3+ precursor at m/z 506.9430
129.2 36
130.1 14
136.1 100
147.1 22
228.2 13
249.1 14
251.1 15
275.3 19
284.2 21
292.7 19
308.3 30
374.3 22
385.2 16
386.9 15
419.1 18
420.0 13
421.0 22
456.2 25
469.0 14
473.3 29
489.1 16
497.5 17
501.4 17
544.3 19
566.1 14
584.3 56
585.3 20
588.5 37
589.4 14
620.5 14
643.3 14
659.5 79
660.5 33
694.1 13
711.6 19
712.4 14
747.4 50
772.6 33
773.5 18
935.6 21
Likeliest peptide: PGETAQYLADVVKK
ID confidence: confident
Error: -1.2 ppm
Intensity explained: 72%
Precursor neutral mass: 1517.807 Da
Peak assignments: 129.2 (y(1)-18), 136.1 (immonium Y), 147.1 (y(1)), 275.3 (y(2)), 284.2 (b(3)), 292.7 (b(6)(2+)), 374.3 (y(3) or b(7)(2+)), 385.2 (b(4)), 386.9 (y(7)(2+)), 456.2 (b(5)), 473.3 (y(4)), 501.4 (p-18(3+)), 584.3 (b(6)), 585.3 (b(6) M+1), 588.5 (y(5)), 589.4 (y(5) M+1), 659.5 (y(6)), 660.5 (y(6) M+1), 711.6 (y(13)(2+)), 747.4 (b(7)), 772.6 (y(7)), 773.5 (y(7) M+1), 935.6 (y(8))

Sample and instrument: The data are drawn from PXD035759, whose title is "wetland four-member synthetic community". The sample: organism: Ruminiclostridium cellulolyticum + Desulfovibrio vulgaris + Methanospirillum hungatei + Methanosaeta concilii; strain: H10 + Hildenborough + JF-1 + GP6; material: cells (quad-culture cell pellet); medium: modified VM medium with 10 g/L cellulose. Protease: trypsin. Recorded with HCD fragmentation (instrument: LTQ Orbitrap Elite). Fragment masses are of low resolution, good to about 0.5 m/z.